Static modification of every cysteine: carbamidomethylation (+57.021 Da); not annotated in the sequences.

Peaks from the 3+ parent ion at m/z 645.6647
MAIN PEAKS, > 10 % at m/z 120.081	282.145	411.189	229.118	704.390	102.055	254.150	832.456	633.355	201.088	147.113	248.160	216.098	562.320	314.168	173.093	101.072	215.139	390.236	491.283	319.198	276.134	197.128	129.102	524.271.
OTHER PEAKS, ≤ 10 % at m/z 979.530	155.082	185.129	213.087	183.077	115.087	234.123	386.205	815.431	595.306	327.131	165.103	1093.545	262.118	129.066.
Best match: QAVEIAETNFQAAATAATK, probability 99%
Chemical formula: C83H135N23O30
Calculated monoisotopic mass: 1933.9745 Da
Protein's organism: Cupriavidus necator
Order not shown by the fragments: Q1-N9
Peak annotations:
147.11	y_1
248.16	y_2
319.20	y_3
390.24	y_4
491.28	y_5
562.32	y_6
633.36	y_7
704.39	y_8
832.46	y_9
979.53	y_10
129.10	y_1-H2O
815.43	y_9-NH3
183.08	b_2-NH3
282.15	b_3-NH3
411.19	b_4-NH3
524.27	b_5-NH3
595.31	b_6-NH3
101.07	a_1
155.08	int AT-H2O
173.09	int AT
185.13	int IA
201.09	int AE
216.10	int TN
229.12	int VE
234.12	int NF-CO
262.12	int NF
276.13	int FQ
102.06	immonium E
120.08	immonium F

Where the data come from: The material is from Cupriavidus necator H16. Sample conditions: strain: Re2058/pCB113 (derived from H16); material: promoter pull-down eluate from crude protein extract; medium: mineral salts medium with canola oil and urea; treatment: promoter DNA pull-down. Peptides were produced with trypsin as the protease. The mass spectrometer was Q Exactive HF. Note that fragments of known charge are reported as if singly charged.